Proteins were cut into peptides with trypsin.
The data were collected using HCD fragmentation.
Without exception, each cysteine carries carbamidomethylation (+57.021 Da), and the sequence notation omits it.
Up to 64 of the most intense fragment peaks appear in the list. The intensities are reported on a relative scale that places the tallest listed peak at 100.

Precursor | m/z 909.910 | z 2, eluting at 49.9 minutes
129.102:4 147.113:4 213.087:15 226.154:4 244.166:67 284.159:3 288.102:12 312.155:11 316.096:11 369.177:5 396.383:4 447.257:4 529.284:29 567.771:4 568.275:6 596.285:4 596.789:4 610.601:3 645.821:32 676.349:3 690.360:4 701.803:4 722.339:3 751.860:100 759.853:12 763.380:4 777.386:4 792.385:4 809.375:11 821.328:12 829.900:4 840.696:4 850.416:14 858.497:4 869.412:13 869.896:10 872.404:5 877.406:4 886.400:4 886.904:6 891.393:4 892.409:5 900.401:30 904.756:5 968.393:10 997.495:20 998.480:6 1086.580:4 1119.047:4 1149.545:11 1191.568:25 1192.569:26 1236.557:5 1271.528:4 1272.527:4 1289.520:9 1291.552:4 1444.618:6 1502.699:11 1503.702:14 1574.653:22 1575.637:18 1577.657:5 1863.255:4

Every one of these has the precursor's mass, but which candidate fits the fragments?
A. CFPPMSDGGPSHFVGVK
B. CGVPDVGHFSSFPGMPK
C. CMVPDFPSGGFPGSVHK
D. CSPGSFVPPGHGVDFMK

The answer is B, CGVPDVGHFSSFPGMPK. b and y ions with a match: 2 for A, 15 for B, 2 for C and 2 for D.

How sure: 90%
Peak labels:
  751.86 y14^2
  244.17 y2
  645.82 y12^2
  529.28 y5
  1192.57 y11+i
  1191.57 y11
  997.50 y9
  213.09 int(PD)
  850.42 y8
  1503.70 y14+i
  312.16 int(VPD)
  1502.70 y14
  1444.62 b14
  369.18 int(GVPD)
  829.90 y16^2
  147.11 y1
  596.79 y11^2+i
  226.15 y2-H2O
  129.10 y1-H2O
  596.29 y11^2
  792.39 y15-H2O^2
  763.38 y7
  567.77 y10^2
  676.35 y6